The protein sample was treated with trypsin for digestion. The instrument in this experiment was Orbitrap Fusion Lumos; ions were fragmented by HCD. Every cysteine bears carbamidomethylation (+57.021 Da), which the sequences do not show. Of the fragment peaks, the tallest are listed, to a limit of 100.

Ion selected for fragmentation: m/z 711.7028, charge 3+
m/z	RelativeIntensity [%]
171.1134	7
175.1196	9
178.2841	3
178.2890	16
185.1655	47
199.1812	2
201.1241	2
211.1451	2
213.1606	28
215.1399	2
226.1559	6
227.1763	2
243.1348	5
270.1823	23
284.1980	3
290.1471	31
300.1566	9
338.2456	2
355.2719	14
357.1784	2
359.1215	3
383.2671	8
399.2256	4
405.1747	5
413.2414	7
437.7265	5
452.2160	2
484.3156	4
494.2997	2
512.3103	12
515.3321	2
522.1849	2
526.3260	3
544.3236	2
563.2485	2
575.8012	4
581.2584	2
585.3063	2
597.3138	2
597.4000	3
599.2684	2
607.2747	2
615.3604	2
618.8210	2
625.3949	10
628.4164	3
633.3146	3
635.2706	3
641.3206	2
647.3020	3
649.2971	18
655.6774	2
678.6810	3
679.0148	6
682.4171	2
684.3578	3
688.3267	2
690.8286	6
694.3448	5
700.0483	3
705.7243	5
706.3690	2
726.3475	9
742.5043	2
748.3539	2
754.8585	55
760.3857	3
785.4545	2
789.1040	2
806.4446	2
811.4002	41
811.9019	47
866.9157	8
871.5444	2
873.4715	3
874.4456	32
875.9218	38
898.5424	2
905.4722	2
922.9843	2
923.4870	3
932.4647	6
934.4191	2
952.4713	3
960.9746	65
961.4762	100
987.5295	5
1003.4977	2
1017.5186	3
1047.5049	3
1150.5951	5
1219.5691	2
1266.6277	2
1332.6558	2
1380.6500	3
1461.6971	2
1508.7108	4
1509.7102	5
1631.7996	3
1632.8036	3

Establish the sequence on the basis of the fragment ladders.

Since the precursor at m/z 711.7028 has charge 3+, its neutral mass is 2132.087 Da.

From the C-terminus, the y series, with water plus one proton (19.018) as its origin:
y1 175.1196: +156.1018 = R
y2 290.1471: +115.0275 = D
y3 405.1747: +115.0276 = tentatively D
y5 649.2971: +244.1224 = possibly F + P, or L/I + M (order not shown)
y7 874.4456: +225.1485 = possibly K + P (order not shown)
y8 987.5295: +113.0839 = L/I
y9 1150.5951: +163.0656 = Y
y11 1380.6500: +230.0549 = tentatively D + D
y? 1508.7108: +128.0608 = possibly Q, or A + G (order not shown)
Spacing between the final y ion and MH+: 624.38 = residues not identified by this step

The b ladder begins at 1.007 (a proton) and is read from the N-terminus:
b2 213.1606: +212.1533 = possibly L/I + V (order not shown)
b3 270.1823: +57.0217 = G
b4 383.2671: +113.0848 = L/I
b5 512.3103: +129.0432 = E
b6 625.3949: +113.0846 = L/I
b7 682.4171: +57.0222 = G

From b 682.4171, y 1380.6500 and the neutral mass: 71.03 = A

Result: [gap 212.1533]GLELGA[gap 230.0549]YL[gap 225.1485][gap 244.1224][gap 115.0276]DR, incomplete where a mass is shown. I and L are not distinguished.

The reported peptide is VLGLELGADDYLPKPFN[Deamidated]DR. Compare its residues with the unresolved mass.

VL accounts for the 212.1533 gap (calc. 212.152).
DD accounts for the 230.0549 gap (calc. 230.054).
PK accounts for the 225.1485 gap (calc. 225.148).
PF accounts for the 244.1224 gap (calc. 244.121).
N[Deamidated] accounts for the 115.0276 gap (calc. 115.027).
Calculated mass 2132.079 Da; observed 2132.087 Da.

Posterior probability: 0.99
Interpreted peaks: 171.1134 is internal LG; 175.1196 is y1; 185.1655 is a2; 211.1451 is internal LP; 213.1606 is b2; 215.1399 is internal LE-CO; 226.1559 is internal PK; 243.1348 is internal LE; 270.1823 is b3; 284.1980 is internal LGL; 290.1471 is y2; 300.1566 is internal GLE; 355.2719 is a4; 357.1784 is internal LGAD; 359.1215 is internal GADD; 383.2671 is b4; 405.1747 is y3; 413.2414 is internal LGLE; 437.7265 is y7^2; 484.3156 is a5; 494.2997 is b5-H2O; 512.3103 is b5; 575.8012 is y9^2; 585.3063 is internal PKPFN[Deamidated]; 597.4000 is a6; 625.3949 is b6; 633.3146 is y10^2; 649.2971 is y5; 678.6810 is y18^3; 679.0148 is y18^3+i; 682.4171 is b7; 690.8286 is y11^2; 726.3475 is y12^2; 754.8585 is y13^2; 811.4002 is y14^2; 811.9019 is y14^2+i; 866.9157 is y15-H2O^2; 874.4456 is y7; 875.9218 is y15^2; 932.4647 is y16^2; 960.9746 is y17^2; 961.4762 is y17^2+i; 987.5295 is y8; 1017.5186 is y18^2; 1150.5951 is y9; 1380.6500 is y11; 1508.7108 is y13; 1509.7102 is y13+i